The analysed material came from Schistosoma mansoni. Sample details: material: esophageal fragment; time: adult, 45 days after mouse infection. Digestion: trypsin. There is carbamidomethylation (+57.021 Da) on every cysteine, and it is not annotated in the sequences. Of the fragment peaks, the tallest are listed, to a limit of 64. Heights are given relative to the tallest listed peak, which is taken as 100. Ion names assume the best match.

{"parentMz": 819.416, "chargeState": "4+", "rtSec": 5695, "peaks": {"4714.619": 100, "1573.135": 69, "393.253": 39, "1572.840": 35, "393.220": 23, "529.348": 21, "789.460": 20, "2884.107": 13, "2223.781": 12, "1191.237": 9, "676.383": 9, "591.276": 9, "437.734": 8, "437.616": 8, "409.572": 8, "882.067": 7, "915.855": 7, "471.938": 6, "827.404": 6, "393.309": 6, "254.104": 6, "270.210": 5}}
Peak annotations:
  529.348 y4
  676.383 y5
  789.460 y6
  591.276 b6
Candidate: VAFDSAIAELDTLSEESYKDSTIIM[Oxidation]QLLR
P(correct): 60%
Competing matches: none of these (40%)
Neutral mass: 3273.635 Da